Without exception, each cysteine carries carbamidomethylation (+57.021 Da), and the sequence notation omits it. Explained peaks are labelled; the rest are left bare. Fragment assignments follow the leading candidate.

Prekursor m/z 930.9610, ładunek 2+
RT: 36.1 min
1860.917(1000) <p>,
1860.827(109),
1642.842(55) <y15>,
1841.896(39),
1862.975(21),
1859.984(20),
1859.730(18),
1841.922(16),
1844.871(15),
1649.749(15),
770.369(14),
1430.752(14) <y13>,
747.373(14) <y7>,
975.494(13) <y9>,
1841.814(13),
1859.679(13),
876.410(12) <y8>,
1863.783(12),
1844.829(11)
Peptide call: MSPDVKDLVESSNNVAR
Estimated confidence: 0.90
Modifications: none | Molecular formula: C76H129N23O29S | Matched intensity: 78% | Bonds covered: 5 of 16 | Neutral mass: 1859.907 Da | Residues the ladder does not order: M1-S2, P3-D4, V5-L8, S11-R17

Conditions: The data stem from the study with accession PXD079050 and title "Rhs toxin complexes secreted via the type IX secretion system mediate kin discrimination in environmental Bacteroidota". Taxon: Chryseobacterium nematophagum. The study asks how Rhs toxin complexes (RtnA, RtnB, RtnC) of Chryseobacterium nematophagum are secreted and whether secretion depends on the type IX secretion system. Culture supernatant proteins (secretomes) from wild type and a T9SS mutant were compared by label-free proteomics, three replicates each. Sample details: material: culture supernatant (secreted proteins); time: overnight culture; extract: TCA precipitation. Proteins were proteolysed with trypsin. Source instrument: timsTOF HT.